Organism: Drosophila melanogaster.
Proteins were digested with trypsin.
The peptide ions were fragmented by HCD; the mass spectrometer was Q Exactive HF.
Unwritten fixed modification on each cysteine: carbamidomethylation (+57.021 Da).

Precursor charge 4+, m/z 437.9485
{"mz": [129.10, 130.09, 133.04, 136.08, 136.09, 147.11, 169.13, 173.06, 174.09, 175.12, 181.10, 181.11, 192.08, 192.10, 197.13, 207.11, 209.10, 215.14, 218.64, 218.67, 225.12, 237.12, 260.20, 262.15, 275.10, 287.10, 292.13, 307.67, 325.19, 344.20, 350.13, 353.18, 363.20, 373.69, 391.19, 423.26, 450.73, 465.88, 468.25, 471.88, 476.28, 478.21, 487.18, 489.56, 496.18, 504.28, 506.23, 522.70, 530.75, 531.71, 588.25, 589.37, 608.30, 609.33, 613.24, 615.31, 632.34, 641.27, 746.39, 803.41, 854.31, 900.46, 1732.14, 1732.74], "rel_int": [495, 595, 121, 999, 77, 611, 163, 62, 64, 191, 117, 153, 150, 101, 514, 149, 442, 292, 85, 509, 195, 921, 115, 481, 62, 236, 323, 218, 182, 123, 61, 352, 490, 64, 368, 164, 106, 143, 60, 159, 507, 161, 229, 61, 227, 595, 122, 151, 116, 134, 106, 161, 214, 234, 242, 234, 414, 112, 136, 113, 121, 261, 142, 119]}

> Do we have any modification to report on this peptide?
No reportable modification.

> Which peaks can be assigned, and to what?
y1 +K = 147.11; y2 +I = 260.20; y3 +Y = 423.26; y5 +AD = 609.33; y6 +H = 746.39; y6(2+) = 373.69; y7 +G = 803.41; y8 +P = 900.46; y8(2+) = 450.73; y9(2+) +C = 530.75; y12(3+) +HTD = 471.88; y1-H2O = 129.10; y1-NH3 = 130.09; a2 = 237.12; internal-ADY = 350.13; internal-PGHAD = 478.21; internal-PGHADY = 641.27; immonium C(cam) = 133.04; immonium Y = 136.08

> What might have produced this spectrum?
- TYAHTDCPGHADYIK	99%

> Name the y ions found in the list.
y1, y2, y3, y5, y6, y7, y8, y9 and y12.